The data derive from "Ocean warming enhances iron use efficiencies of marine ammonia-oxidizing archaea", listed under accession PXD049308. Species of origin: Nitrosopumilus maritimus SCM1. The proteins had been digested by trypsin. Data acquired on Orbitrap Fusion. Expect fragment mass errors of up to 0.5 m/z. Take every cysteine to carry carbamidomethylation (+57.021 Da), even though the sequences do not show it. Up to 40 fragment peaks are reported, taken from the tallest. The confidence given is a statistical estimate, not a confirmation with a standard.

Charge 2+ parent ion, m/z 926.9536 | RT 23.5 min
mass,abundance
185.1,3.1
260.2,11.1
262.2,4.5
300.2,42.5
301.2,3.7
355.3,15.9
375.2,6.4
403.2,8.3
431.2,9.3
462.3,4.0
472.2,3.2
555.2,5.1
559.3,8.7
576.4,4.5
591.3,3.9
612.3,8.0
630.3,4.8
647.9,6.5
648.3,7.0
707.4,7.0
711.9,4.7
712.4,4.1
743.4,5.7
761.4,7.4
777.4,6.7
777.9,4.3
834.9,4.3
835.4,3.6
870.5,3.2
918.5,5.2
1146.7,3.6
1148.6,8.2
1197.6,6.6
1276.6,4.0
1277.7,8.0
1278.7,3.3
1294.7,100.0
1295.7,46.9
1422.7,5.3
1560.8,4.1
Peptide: IADMKPGGNYVMNSLDK
Reliability: 0.99
Other possibilities: nothing close
Chemical formula: C79H129N21O26S2
Bonds covered: 11 of 16
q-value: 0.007
Organism: Nitrosopumilus maritimus
Measured neutral mass: 1851.893 Da
Residues the ladder does not order: G7-V11, D16-K17
Ion assignments:
y2	262.2
y3	375.2
y4	462.3
y5	576.4
y6	707.4
y11	1197.6
y12	1294.7
y12^2	647.9
y13	1422.7
y13^2	711.9
y14^2	777.4
y15^2	834.9
y16^2	870.5
b2	185.1
b3	300.2
b4	431.2
b5	559.3
b11	1146.7
b12	1277.7
y12-H2O	1276.6
a4	403.2
b12 iso1	1278.7
y12 iso1	1295.7